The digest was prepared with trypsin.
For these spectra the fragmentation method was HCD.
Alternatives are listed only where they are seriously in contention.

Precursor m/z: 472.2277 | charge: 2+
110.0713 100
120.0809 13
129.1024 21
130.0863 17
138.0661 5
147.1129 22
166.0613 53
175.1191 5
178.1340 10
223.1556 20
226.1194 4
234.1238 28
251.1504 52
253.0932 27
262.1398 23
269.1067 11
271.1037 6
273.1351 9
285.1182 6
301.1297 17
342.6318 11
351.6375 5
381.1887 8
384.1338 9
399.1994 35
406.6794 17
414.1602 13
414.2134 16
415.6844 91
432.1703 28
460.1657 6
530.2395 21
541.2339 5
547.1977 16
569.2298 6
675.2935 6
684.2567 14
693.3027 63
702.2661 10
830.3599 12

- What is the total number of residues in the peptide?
  7 residues long.

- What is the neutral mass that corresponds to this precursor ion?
  It is 942.441 Da, since (m/z − 1.00728) × 2 gives that value.

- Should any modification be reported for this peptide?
  No reportable modification.

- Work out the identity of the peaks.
  y1 147.1129; y2 262.1398; y3 399.1994; y4 530.2395; y5 693.3027; y6 830.3599; y6 2+ 415.6844; b2 251.1504; b3 414.2134; y1-H2O 129.1024; y1-NH3 130.0863; y3-H2O 381.1887; y5-H2O 675.2935; y6-H2O 2+ 406.6794; a2 223.1556; internal-HD 253.0932; internal-MH 269.1067; internal-HY-CO 273.1351; internal-HY 301.1297; internal-MHD 384.1338; internal-HYM 432.1703; internal-YMHD 547.1977; internal-HYMH 569.2298; Imm-H 110.0713

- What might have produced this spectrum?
  IHYMHDK
How sure: high
Alternatives: none

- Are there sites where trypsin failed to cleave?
  The peptide contains none.

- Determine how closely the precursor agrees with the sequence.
  Referenced to the computed m/z of 472.2264, the error is +2.8 ppm.

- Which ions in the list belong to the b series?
  b2 and b3.